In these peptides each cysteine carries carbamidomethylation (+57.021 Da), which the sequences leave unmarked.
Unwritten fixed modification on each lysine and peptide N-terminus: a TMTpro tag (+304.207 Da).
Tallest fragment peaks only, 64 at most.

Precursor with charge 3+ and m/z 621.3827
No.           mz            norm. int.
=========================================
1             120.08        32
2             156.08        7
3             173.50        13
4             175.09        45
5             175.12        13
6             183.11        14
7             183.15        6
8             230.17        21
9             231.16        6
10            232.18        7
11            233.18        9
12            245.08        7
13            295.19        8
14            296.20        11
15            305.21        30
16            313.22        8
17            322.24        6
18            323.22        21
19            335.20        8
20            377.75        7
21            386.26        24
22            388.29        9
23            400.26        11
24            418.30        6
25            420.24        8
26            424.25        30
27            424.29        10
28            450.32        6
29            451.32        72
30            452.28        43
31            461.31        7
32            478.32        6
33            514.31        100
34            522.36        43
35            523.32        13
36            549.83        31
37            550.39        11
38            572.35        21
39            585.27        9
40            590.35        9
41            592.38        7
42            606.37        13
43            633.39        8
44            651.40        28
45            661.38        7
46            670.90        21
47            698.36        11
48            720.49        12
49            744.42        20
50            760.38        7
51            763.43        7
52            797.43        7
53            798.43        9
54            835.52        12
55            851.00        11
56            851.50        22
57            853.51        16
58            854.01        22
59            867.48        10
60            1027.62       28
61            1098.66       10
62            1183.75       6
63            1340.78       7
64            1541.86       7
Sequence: RQPILDAIEAK, high, 99%
Modified residues: only the fixed ones; Formula: C71[13C]14H146N18[15N]4O23; Precursor error: -1.0 ppm; Intensity explained: 44%; Source protein: non-specific serine/threonine protein kinase (Stk4, A0A8I5Y708); Position in protein: 557-567; Protein's organism: Rattus norvegicus
Assigned peaks: 451.32 = y(1) +K, 522.36 = y(2) +A, 651.40 = y(3) +E, 835.52 = y(5) +AI, 461.31 = b(1) +R, 231.16 = b(1) 2+, 295.19 = b(2) 2+ +Q, 400.26 = b(4) 2+ +PI, 1027.62 = b(6) +LD, 514.31 = b(6) 2+, 1098.66 = b(7) +A, 549.83 = b(7) 2+, 606.37 = b(8) 2+ +I, 1340.78 = b(9) +E, 670.90 = b(9) 2+, 633.39 = y(3)-H2O, 572.35 = b(2)-NH3, 335.20 = b(3)-NH3 2+, 305.21 = intact tag

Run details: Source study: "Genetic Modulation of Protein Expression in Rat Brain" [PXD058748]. The sample analysed here came from Rattus norvegicus. Experimental condition: material: whole brain. Proteolytic enzyme: trypsin. The instrument in this experiment was Orbitrap Fusion; ions were fragmented by HCD.